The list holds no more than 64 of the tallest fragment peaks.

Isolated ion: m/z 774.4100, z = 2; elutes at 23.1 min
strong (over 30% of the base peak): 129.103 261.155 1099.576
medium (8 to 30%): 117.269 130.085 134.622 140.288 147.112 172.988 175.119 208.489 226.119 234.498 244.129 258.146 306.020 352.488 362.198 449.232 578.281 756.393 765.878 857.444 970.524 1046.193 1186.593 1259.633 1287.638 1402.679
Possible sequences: {"LTTQRQEIESTNK": "90%"}
Monoisotopic mass: 1546.7951 Da | Precursor error: +6.7 ppm | Share of listed intensity explained: 65% | Bonds covered: 6 of 12 | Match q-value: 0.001 | Species: Homo sapiens
Peak annotations:
mz,ion
147.11,y1
261.16,y2
362.20,y3
449.23,y4
578.28,y5
857.44,b7
970.52,b8
1099.58,b9
1186.59,b10
1287.64,b11
129.10,y1-H2O
130.09,y1-NH3
244.13,y2-NH3
765.88,precursor-NH3++

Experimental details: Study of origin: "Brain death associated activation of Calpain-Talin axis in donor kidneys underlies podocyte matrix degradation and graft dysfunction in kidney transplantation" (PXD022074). Sample origin: Homo sapiens. The sample: run type: fraction series; material: kidney cortex biopsy, pooled; fraction: gel slice 06. The proteins had been digested by trypsin. The measurements were made on Q Exactive HF.